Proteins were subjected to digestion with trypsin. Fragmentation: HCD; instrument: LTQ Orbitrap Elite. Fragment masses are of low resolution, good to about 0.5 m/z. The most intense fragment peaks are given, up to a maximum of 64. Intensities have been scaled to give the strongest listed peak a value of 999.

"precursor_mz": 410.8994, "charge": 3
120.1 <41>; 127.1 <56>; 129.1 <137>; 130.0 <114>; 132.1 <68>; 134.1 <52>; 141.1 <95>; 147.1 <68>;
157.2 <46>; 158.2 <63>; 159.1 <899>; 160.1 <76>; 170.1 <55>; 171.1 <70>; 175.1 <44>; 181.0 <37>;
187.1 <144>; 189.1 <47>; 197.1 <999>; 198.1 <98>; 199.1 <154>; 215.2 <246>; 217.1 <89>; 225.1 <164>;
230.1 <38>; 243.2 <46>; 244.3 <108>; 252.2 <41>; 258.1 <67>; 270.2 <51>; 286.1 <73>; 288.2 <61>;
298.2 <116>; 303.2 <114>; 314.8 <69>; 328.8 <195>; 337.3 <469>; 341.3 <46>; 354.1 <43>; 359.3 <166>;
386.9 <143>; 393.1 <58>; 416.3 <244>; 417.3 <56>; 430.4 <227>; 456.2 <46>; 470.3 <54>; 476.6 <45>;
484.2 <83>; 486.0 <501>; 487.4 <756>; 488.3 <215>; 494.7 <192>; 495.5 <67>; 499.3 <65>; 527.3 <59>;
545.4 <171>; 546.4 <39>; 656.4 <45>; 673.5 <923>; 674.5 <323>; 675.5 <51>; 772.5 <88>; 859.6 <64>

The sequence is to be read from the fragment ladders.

The precursor is at m/z 410.8994, its charge is 3+, and its neutral mass is 1229.676 Da.

The y-ion series, read from the C-terminus, with a start of 19.018 (water plus a proton):
y1 147.1: +128.1 = K/Q
y2 303.2: +156.1 = R
y3 416.3: +113.1 = L/I
y4 487.4: +71.1 = A
y5 673.5: +186.1 = W
y6 772.5: +99.0 = V
y7 859.6: +87.1 = S
MH+ exceeds the last y ion by 371.1, corresponding to residues not identified by this step

So far the sequence reads {371.1}SVWALR(K/Q), with masses in place of the unread parts. Any L could be I.

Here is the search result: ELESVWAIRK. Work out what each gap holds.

371.1: ELE, 371.169 by calculation
Its calculated mass is 1229.677 Da, and the precursor gives 1229.676.

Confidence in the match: 0.99
Ions assigned: y1-H2O (129.1) | y1 (147.1) | immonium W (159.1) | a2 (215.2) | b2-H2O or y5+++ (225.1) | b2 (243.2) | y4++ (244.3) | y2 (303.2) | y5++ (337.3) | b3-H2O (354.1) | y6++ (386.9) | y3 (416.3) | y3 M+1 (417.3) | y7++ (430.4) | y4-NH3 (470.3) | y8-H2O++ (486.0) | y4 (487.4) | y4 M+1 (488.3) | y8++ (494.7) | y5 (673.5) | y5 M+1 (674.5) | y6 (772.5) | y7 (859.6)